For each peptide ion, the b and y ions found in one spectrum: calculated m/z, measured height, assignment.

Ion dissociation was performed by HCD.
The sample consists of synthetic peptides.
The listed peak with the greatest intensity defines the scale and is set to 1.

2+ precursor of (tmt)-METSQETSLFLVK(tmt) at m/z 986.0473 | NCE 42
361.211 (0.470) = b1
376.276 (1.000) = y1
475.344 (0.430) = y2
490.253 (0.660) = b2
588.428 (0.270) = y3
591.301 (0.310) = b3
678.333 (0.230) = b4
735.497 (0.180) = y4
806.392 (0.280) = b5
848.581 (0.050) = y5
935.434 (0.240) = b6
935.613 (0.050) = y6
1036.482 (0.140) = b7
1123.514 (0.190) = b8
1236.598 (0.070) = b9
1383.666 (0.060) = b10

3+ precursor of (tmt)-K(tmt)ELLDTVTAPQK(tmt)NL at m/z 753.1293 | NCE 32
294.218 (0.022) = b1^2+
358.739 (0.167) = b2^2+
414.761 (0.422) = y5^2+
415.281 (0.222) = b3^2+
450.279 (0.056) = y6^2+
471.823 (0.156) = b4^2+
529.337 (1.000) = b5^2+
579.860 (0.633) = b6^2+
587.428 (0.033) = b1
603.403 (0.122) = y3
629.395 (0.444) = b7^2+
679.918 (0.389) = b8^2+
715.437 (0.278) = b9^2+
731.461 (0.067) = y4
828.514 (0.656) = y5
899.551 (0.133) = y6
942.639 (0.022) = b4
1000.599 (0.178) = y7
1057.666 (0.044) = b5
1099.667 (0.033) = y8
1158.714 (0.033) = b6
1200.715 (0.067) = y9
1257.782 (0.022) = b7
1315.742 (0.022) = y10
1358.830 (0.022) = b8
1429.867 (0.022) = b9

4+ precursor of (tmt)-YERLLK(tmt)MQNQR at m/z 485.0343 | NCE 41
175.119 (1.000) = y1
303.178 (0.060) = y2
339.692 (0.170) = b3^2+
393.234 (0.150) = b1
396.234 (0.030) = b4^2+
417.220 (0.100) = y3
421.273 (0.110) = b6^3+
452.776 (0.030) = b5^2+
464.953 (0.080) = b7^3+
472.620 (0.080) = y9^3+
507.639 (0.110) = b8^3+
515.635 (0.040) = y10^3+
517.292 (0.210) = y6^2+
522.276 (0.180) = b2
545.279 (0.110) = y4
545.653 (0.120) = b9^3+
573.834 (0.220) = y7^2+
588.339 (0.210) = b10^3+
630.376 (0.170) = y8^2+
676.320 (0.160) = y5
904.545 (0.030) = b5

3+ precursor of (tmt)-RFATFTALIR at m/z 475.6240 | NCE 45
175.119 (1.000) = y1
193.639 (0.320) = b1^2+
267.173 (0.040) = b2^2+
288.203 (0.140) = y2
302.692 (0.030) = b3^2+
353.216 (0.110) = b4^2+
386.271 (0.090) = b1
401.287 (0.180) = y3
426.750 (0.130) = b5^2+
446.766 (0.020) = y8^2+
472.324 (0.310) = y4
477.274 (0.250) = b6^2+
512.792 (0.090) = b7^2+
533.340 (0.030) = b2
573.372 (0.300) = y5
604.377 (0.030) = b3
705.424 (0.050) = b4
720.440 (0.110) = y6
821.488 (0.060) = y7
852.493 (0.050) = b5
892.525 (0.060) = y8
953.541 (0.090) = b6
1024.578 (0.040) = b7
1039.594 (0.040) = y9

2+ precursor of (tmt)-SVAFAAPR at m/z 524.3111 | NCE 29
175.119 (0.250) = y1
272.172 (0.070) = y2
317.202 (0.160) = b1
414.246 (0.060) = y4
416.271 (0.090) = b2
487.308 (0.150) = b3
632.352 (0.230) = y6
634.376 (0.190) = b4
705.413 (0.440) = b5
731.420 (0.190) = y7
776.450 (1.000) = b6

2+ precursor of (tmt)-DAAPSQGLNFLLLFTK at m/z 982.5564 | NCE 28
147.113 (0.128) = y1
248.160 (0.362) = y2
345.197 (0.213) = b1
395.229 (0.489) = y3
416.234 (0.192) = b2
487.271 (1.000) = b3
508.313 (0.383) = y4
584.324 (0.106) = b4
621.397 (0.192) = y5
671.356 (0.085) = b5
734.481 (0.106) = y6
799.415 (0.255) = b6
856.436 (0.192) = b7
881.549 (0.064) = y7
995.592 (0.192) = y8
1083.563 (0.341) = b9
1108.677 (0.085) = y9
1165.698 (0.064) = y10
1230.632 (0.319) = b10
1343.716 (0.341) = b11
1456.800 (0.383) = b12
1477.841 (0.255) = y13
1548.878 (0.064) = y14
1569.884 (0.213) = b13
1619.916 (0.064) = y15
1716.952 (0.085) = b14

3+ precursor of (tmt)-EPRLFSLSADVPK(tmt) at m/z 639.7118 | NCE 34
237.168 (0.120) = y2^2+
306.687 (0.030) = b3^2+
359.213 (0.170) = b1
376.276 (0.130) = y1
473.328 (0.690) = y2
480.279 (0.030) = b6^2+
536.821 (0.040) = b7^2+
572.397 (0.220) = y3
580.337 (0.080) = b8^2+
615.856 (0.070) = b9^2+
673.369 (1.000) = b10^2+
687.424 (0.060) = y4
722.904 (0.200) = b11^2+
758.461 (0.030) = y5
771.430 (0.030) = b12^2+
779.961 (0.210) = y12^2+
845.493 (0.040) = y6
872.519 (0.020) = b5
958.577 (0.010) = y7
1045.609 (0.010) = y8
1345.731 (0.050) = b10
1444.800 (0.020) = b11

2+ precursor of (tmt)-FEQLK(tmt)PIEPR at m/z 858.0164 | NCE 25
272.172 (1.000) = y2
377.239 (0.090) = b1
401.214 (0.070) = y3
506.281 (0.150) = b2
605.379 (0.120) = y8^2+
611.351 (0.260) = y5
634.340 (0.100) = b3
722.434 (0.090) = b8^2+
747.424 (0.070) = b4
968.609 (0.120) = y6
1081.693 (0.060) = y7
1104.682 (0.340) = b5
1209.752 (0.140) = y8
1314.819 (0.050) = b7
1338.794 (0.130) = y9
1443.861 (0.590) = b8

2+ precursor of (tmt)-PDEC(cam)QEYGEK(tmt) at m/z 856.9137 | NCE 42
376.276 (0.520) = y1
442.250 (1.000) = b2
505.318 (0.140) = y2
562.340 (0.380) = y3
571.292 (0.320) = b3
725.403 (0.320) = y4
731.323 (0.170) = b4
854.446 (0.140) = y5
859.382 (0.210) = b5
982.504 (0.070) = y6
988.424 (0.320) = b6
1142.535 (0.050) = y7
1151.488 (0.070) = b7
1271.578 (0.050) = y8
1337.552 (0.030) = b9

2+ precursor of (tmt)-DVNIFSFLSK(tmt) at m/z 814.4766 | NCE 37
345.197 (0.800) = b1
376.276 (0.440) = y1
444.266 (0.380) = b2
463.308 (0.550) = y2
558.308 (1.000) = b3
576.392 (0.360) = y3
671.393 (0.590) = b4
723.460 (0.280) = y4
810.492 (0.530) = y5
818.461 (0.390) = b5
905.493 (0.290) = b6
957.561 (0.680) = y6
1052.561 (0.220) = b7
1070.645 (0.180) = y7
1165.646 (0.190) = b8
1184.688 (0.250) = y8
1252.677 (0.090) = b9
1283.756 (0.120) = y9

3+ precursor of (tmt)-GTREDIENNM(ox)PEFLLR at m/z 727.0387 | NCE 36
175.119 (0.490) = y1
272.674 (0.050) = b3^2+
287.192 (0.010) = b1
288.203 (0.060) = y2
337.195 (0.050) = b4^2+
387.729 (0.070) = y6^2+
388.239 (0.070) = b2
394.709 (1.000) = b5^2+
401.287 (0.050) = y3
451.251 (0.050) = b6^2+
515.772 (0.220) = b7^2+
548.355 (0.280) = y4
572.793 (0.210) = b8^2+
629.815 (0.430) = b9^2+
673.383 (0.010) = b4
703.333 (0.120) = b10^2+
774.451 (0.550) = y6
788.410 (0.070) = b5
816.380 (0.070) = b12^2+
889.914 (0.040) = b13^2+
901.494 (0.030) = b6
921.486 (0.020) = y7
946.456 (0.010) = b14^2+
946.962 (0.020) = y15^2+
1002.999 (0.010) = b15^2+
1030.537 (0.050) = b7
1035.529 (0.020) = y8
1144.580 (0.040) = b8
1149.572 (0.010) = y9
1258.623 (0.050) = b9
1391.699 (0.010) = y11

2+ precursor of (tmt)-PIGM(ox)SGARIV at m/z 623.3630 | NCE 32
231.170 (0.290) = y2
440.307 (0.540) = b2
497.328 (0.210) = b3
508.281 (1.000) = b8^2+
515.330 (0.280) = y5
564.823 (0.360) = b9^2+
602.362 (0.300) = y6
644.364 (0.210) = b4
731.396 (0.090) = b5
788.417 (0.090) = b6
806.419 (0.290) = y8
859.455 (0.100) = b7

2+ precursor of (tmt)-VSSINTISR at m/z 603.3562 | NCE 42
175.119 (1.000) = y1
262.151 (0.220) = y2
329.239 (0.460) = b1
375.235 (0.120) = y3
416.271 (0.210) = b2
476.283 (0.110) = y4
503.303 (0.720) = b3
590.326 (0.110) = y5
616.387 (0.550) = b4
703.410 (0.090) = y6
730.430 (0.640) = b5
790.442 (0.110) = y7
831.477 (0.380) = b6
877.474 (0.400) = y8
944.561 (0.060) = b7